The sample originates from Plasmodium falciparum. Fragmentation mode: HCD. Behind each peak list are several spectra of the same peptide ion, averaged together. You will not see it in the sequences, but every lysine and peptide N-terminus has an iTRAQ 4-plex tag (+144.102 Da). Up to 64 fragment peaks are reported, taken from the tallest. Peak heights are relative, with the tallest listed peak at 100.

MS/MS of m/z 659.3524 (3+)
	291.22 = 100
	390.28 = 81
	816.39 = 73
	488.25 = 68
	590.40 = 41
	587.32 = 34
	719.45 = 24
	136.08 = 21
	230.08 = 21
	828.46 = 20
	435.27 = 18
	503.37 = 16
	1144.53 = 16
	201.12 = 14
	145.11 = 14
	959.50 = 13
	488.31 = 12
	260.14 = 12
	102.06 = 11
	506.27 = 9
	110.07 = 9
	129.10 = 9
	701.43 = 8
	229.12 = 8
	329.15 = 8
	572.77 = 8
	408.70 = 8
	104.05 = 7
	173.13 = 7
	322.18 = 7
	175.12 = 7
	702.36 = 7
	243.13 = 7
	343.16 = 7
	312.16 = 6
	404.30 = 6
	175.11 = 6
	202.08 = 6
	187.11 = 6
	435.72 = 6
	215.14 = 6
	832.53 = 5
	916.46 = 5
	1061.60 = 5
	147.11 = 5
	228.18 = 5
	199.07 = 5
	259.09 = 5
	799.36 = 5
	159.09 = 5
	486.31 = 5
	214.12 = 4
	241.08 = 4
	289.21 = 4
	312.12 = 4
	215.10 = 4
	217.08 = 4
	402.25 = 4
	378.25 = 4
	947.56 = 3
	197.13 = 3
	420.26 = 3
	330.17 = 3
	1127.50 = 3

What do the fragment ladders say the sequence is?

For the precursor at m/z 659.3524 in charge state 3+, the neutral mass is 1975.035 Da.

y ions in order from the C-terminus, measured from water plus a proton (19.018):
y1 291.22: +272.20 = K(+144.10)
y2 390.28: +99.06 = V
y3 503.37: +113.09 = L/I
y4 590.40: +87.03 = S
y5 719.45: +129.05 = E
y6 832.53: +113.08 = L/I
y7 947.56: +115.03 = D
y8 1061.60: +114.04 = N
How far from the last y ion to MH+? 914.44 = unidentified residues

b series read N-terminus first; origin at a proton (1.007):
b1 260.14: +259.13 = D with the terminal +144.10
b3 488.25: +228.11 = a mass that would fit D + L/I, or E + V, or M + P
b4 587.32: +99.07 = V
b6 816.39: +229.07 = a mass that would fit D + N
b 1144.53: +328.14 = unidentified residues

b 816.39 plus y 1061.60 differs from the neutral mass plus two protons by 99.06 = V

That gives D[gap 228.11]V[gap 229.07]VNDLESLVK; these steps do not settle the rest. L is written for L/I.

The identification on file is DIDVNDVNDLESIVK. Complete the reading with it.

Gap 228.11 -> ID (228.111)
Gap 229.07 -> ND (229.070)
The whole peptide comes to 1975.035 Da, against 1975.035 measured.

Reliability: 99%
Interpreted peaks:
| m/z | ion |
|---|---|
| 102.06 | imm(E) |
| 145.11 | whole tag |
| 173.13 | SI-CO internal |
| 187.11 | DV-CO internal |
| 199.07 | ES-H2O internal |
| 201.12 | SI internal |
| 202.08 | ND-CO internal |
| 214.12 | VN internal |
| 215.10 | DV internal |
| 215.14 | LE-CO internal |
| 217.08 | ES internal |
| 229.12 | ID internal |
| 230.08 | ND internal |
| 243.13 | LE internal |
| 260.14 | b1+ |
| 291.22 | y1+ |
| 312.16 | LES-H2O internal |
| 329.15 | DVN internal |
| 330.17 | LES internal |
| 343.16 | NDL internal |
| 390.28 | y2+ |
| 488.25 | b3+ |
| 503.37 | y3+ |
| 587.32 | b4+ |
| 590.40 | y4+ |
| 701.43 | y5-H2O+ |
| 719.45 | y5+ |
| 799.36 | b6-NH3+ |
| 816.39 | b6+ |
| 832.53 | y6+ |
| 947.56 | y7+ |
| 1061.60 | y8+ |
| 1127.50 | b9-NH3+ |
| 1144.53 | b9+ |